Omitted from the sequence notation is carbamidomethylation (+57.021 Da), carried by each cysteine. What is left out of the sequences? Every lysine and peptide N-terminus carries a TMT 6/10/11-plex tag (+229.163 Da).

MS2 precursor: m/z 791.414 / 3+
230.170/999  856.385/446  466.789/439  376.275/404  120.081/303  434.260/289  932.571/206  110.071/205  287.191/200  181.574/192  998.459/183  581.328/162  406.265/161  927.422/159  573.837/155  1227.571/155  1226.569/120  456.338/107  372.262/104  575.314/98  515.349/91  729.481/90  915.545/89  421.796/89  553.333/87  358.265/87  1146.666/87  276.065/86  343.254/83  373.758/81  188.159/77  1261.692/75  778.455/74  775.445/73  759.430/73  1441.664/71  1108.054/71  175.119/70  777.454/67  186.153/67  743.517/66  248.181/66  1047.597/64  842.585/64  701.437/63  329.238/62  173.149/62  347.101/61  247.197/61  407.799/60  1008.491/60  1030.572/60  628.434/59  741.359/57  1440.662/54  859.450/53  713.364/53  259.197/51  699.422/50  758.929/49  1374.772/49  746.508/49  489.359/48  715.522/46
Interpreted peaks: 376.28 [y1+] | 746.51 [y4+] | 373.76 [y4++] | 932.57 [y6+] | 466.79 [y6++] | 1047.60 [y7+] | 1146.67 [y8+] | 573.84 [y8++] | 1261.69 [y9+] | 1374.77 [y10+] | 758.93 [y12++] | 287.19 [b1+] | 434.26 [b2+] | 581.33 [b3+] | 741.36 [b4+] | 856.39 [b5+] | 927.42 [b6+] | 998.46 [b7+] | 1226.57 [b9+] | 1440.66 [b11+] | 358.27 [y1-H2O+] | 515.35 [y2-NH3+] | 628.43 [y3-NH3+] | 729.48 [y4-NH3+] | 915.55 [y6-NH3+] | 1030.57 [y7-NH3+] | 259.20 [a1+] | 406.27 [a2+] | 553.33 [a3+] | 713.36 [a4+] | 276.07 [int(CD)] | 347.10 [int(CDA)] | 120.08 [imm F] | 230.17 [intact tag] | 759.43 [y12++ 13C] | 1227.57 [b9+ 13C] | 1441.66 [b11+ 13C]
Shortlist:
1. GFFCDAALDVDGETLRK, probability 99%
Chemical formula: C99[13C]8H168N24[15N]2O32S
Backbone bonds with an ion: 13 of 16
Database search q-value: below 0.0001
Organism: Mus musculus
Precursor neutral mass: 2371.220 Da

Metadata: Sample origin: Mus musculus. Proteolytic enzyme: trypsin. Fragmentation by HCD; spectra measured on Orbitrap Eclipse.